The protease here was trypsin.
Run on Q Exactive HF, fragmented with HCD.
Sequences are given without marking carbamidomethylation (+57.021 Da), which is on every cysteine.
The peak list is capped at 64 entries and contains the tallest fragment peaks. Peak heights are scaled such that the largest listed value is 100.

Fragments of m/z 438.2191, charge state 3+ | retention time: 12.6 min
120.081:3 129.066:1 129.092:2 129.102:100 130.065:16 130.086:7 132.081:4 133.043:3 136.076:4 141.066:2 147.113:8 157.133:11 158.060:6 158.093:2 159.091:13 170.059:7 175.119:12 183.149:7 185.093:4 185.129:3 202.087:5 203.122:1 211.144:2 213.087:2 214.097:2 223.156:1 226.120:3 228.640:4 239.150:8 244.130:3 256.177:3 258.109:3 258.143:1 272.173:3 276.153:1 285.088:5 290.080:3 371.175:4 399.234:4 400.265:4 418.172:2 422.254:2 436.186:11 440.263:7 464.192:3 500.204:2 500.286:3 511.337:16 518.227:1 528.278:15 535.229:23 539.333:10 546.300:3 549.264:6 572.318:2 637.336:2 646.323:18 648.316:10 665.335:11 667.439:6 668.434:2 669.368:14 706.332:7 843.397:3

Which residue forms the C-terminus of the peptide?
It is arginine (R).

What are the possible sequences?
RLEEHIACER
Estimated probability: 99%
Alternative assignments: n/a

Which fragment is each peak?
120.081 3 unassigned
129.066 1 unassigned
129.092 2 unassigned
129.102 100 unassigned
130.065 16 unassigned
130.086 7 unassigned
132.081 4 unassigned
133.043 3 Imm-C(cam)
136.076 4 unassigned
141.066 2 unassigned
147.113 8 unassigned
157.133 11 unassigned
158.060 6 unassigned
158.093 2 y(1)-NH3
159.091 13 unassigned
170.059 7 unassigned
175.119 12 y(1)
183.149 7 unassigned
185.093 4 unassigned
185.129 3 unassigned
202.087 5 unassigned
203.122 1 unassigned
211.144 2 unassigned
213.087 2 unassigned
214.097 2 unassigned
223.156 1 unassigned
226.120 3 unassigned
228.640 4 unassigned
239.150 8 unassigned
244.130 3 unassigned
256.177 3 unassigned
258.109 3 unassigned
258.143 1 unassigned
272.173 3 unassigned
276.153 1 unassigned
285.088 5 unassigned
290.080 3 unassigned
371.175 4 unassigned
399.234 4 b(3)
400.265 4 unassigned
418.172 2 unassigned
422.254 2 unassigned
436.186 11 unassigned
440.263 7 unassigned
464.192 3 y(3)
500.204 2 unassigned
500.286 3 unassigned
511.337 16 unassigned
518.227 1 unassigned
528.278 15 b(4)
535.229 23 y(4)
539.333 10 unassigned
546.300 3 unassigned
549.264 6 unassigned
572.318 2 unassigned
637.336 2 unassigned
646.323 18 unassigned
648.316 10 y(5)
665.335 11 b(5)
667.439 6 unassigned
668.434 2 unassigned
669.368 14 unassigned
706.332 7 unassigned
843.397 3 unassigned
Probable co-eluting peptide: VRPSVKPICEK/3 at m/z 438.25, with y(1) = 147.113 | b(2) = 256.177 | y(2) = 276.153 | y(3) = 436.186 | b(4) = 440.263 | b(5) = 539.333 | y(5) = 646.323